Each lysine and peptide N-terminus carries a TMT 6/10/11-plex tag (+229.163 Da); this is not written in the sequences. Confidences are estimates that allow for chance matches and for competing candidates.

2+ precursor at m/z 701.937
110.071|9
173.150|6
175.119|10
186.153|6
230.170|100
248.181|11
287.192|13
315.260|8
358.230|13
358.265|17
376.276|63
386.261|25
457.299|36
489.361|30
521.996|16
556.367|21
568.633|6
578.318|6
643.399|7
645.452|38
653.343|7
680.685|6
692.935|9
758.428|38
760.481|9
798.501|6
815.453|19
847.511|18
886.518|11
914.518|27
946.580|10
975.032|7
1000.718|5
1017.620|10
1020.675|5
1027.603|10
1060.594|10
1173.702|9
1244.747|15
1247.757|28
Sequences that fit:
1. GVAVSDGVIK (99%)
Mods: only the fixed ones
Elemental formula: C57[13C]8H113N13[15N]2O18
Monoisotopic mass: 1401.8597 Da
Matched intensity: 73%
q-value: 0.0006
Termini: one end was not made by the enzyme
Residues the ladder does not order: none
Fragment matches:
230.170	tag ion
287.192	b1
358.265	a2
376.276	y1
386.261	b2
457.299	b3
489.361	y2
556.367	b4
643.399	b5
645.452	y4
692.935	parent-H2O^2
758.428	b6
760.481	y5
815.453	b7
847.511	y6
886.518	a8
914.518	b8
946.580	y7
1017.620	y8
1027.603	b9

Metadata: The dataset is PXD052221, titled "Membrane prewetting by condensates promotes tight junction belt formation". This sample is of Canis lupus familiaris origin. Conditions of this sample: strain: MDCK-II. For digestion, trypsin was used. Data acquired on Orbitrap Fusion Lumos.